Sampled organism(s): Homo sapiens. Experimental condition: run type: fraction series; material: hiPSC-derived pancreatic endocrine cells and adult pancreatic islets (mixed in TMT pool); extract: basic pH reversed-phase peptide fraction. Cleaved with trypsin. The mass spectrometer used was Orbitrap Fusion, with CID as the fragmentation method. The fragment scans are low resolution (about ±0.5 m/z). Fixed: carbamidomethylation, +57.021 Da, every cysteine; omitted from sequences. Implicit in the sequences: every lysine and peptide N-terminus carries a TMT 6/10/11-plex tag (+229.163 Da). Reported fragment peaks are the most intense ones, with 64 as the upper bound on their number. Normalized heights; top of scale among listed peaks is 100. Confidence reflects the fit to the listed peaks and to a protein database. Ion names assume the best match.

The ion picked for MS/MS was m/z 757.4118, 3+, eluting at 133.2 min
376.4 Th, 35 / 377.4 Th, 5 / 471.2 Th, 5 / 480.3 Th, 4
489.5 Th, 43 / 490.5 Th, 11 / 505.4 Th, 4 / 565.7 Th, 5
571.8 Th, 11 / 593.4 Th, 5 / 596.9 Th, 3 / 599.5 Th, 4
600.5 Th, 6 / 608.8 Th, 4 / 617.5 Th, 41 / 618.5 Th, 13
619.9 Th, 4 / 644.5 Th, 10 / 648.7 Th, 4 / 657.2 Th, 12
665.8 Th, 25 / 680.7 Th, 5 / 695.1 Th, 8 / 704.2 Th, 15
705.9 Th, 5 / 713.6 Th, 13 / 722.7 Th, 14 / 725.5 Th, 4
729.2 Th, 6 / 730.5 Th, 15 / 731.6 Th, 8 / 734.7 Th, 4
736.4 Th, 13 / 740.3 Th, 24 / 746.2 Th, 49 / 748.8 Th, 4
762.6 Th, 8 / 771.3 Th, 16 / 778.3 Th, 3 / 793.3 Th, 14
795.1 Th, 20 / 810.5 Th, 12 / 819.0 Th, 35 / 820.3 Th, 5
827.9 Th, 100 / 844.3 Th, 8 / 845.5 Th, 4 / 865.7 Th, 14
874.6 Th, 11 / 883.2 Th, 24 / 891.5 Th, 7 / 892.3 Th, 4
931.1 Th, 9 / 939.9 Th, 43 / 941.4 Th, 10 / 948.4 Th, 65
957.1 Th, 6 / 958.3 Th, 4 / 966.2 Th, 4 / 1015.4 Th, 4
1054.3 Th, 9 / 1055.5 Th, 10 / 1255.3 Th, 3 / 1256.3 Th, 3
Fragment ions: 376.4 (y1); 489.5 (y2); 617.5 (y3); 730.5 (y4); 665.8 (y10 2+); 480.3 (b2); 593.4 (b3); 793.3 (b5); 571.8 (b8 2+); 771.3 (b12 2+); 827.9 (b13 2+); 891.5 (b14 2+); 948.4 (b15 2+); 599.5 (y3-H2O); 657.2 (b10 2+ or y10-H2O 2+); 377.4 (y1 isotope); 490.5 (y2 isotope); 618.5 (y3 isotope); 731.6 (y4 isotope)
Call: SYLEAFNSNGNNLQLK, probability 0.99
Modifications: only the fixed ones
Elemental formula: C95[13C]8H162N24[15N]2O31
Calculated mass: 2269.2108 Da
Explained intensity: 49%
Bonds covered: 9 of 15
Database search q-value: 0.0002
Organism: Homo sapiens